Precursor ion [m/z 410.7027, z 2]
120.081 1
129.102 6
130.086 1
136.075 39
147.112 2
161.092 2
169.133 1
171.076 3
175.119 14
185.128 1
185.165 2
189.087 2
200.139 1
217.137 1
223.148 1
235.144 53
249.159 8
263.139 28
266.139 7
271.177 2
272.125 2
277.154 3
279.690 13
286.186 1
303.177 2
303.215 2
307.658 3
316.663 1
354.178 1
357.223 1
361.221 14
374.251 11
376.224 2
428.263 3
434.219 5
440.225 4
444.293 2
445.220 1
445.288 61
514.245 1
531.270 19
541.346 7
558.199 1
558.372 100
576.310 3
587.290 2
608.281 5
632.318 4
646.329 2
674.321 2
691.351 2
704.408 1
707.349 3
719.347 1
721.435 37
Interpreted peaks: 175.12 y1 +R; 303.18 y3 +GA; 434.22 y4 +M; 531.27 y5 +P; 266.14 y5++; 632.32 y6 +T; 316.66 y6++; 719.35 y7 +S; 189.09 b2 +TS; 514.25 y5-NH3; 307.66 y6-H2O++; 171.08 b2-H2O; 272.13 b3-H2O; 161.09 a2
Possible identities: {"TSTPMGAR": "90%"}
Modified residues: none
Molecular formula: C32H57N11O12S
Precursor mass error: -0.0 ppm
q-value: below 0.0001
Neutral mass: 819.391 Da
Order taken from the database: G6-A7
Likely interfering peptide: VYIAAKR, charge 2, m/z 410.76; its peaks: 263.14 b2; 303.22 y2; 374.25 y3; 376.22 b3; 445.29 y4; 558.37 y5; 721.44 y6

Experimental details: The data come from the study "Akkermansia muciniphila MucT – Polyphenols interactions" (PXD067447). The biological source of the sample is Akkermansia muciniphila ATCC BAA-835. The proteins had been digested by trypsin. Peptides were fragmented with HCD and the spectra were recorded on Orbitrap Exploris 480.